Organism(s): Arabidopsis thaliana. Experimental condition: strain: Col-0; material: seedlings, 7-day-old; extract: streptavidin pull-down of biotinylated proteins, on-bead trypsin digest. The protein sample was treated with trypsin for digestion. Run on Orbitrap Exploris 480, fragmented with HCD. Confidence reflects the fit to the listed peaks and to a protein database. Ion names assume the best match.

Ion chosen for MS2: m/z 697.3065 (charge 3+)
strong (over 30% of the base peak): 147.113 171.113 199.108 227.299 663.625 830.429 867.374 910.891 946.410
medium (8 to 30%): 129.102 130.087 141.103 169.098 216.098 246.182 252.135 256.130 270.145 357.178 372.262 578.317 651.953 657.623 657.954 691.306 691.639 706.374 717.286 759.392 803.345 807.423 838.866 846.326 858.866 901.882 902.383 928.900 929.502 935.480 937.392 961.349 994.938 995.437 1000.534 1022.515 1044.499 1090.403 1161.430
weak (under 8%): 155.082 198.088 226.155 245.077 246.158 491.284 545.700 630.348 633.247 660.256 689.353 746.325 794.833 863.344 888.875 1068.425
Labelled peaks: y1-18 at 129.10, y1-17 at 130.09, y1 at 147.11, y3 at 372.26, b10^2+ at 545.70, y5 at 630.35, b6 at 660.26, precursor-18^3+ at 691.31, precursor-17^3+ at 691.64, b7 at 717.29, y6 at 759.39, y7 at 830.43, b8 at 846.33, y8 at 929.50, b9 at 961.35, y9 at 1000.53, b10 at 1090.40, b11 at 1161.43
Likeliest peptide: RGDTDDGEDEAVAEEEPKK
Conf.: 0.90
Modified residues: none
Elemental formula: C83H132N24O39
Mass error: -5.1 ppm
Share of listed intensity explained: 26%
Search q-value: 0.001
Residues the ladder does not order: R1-D6, P17-K18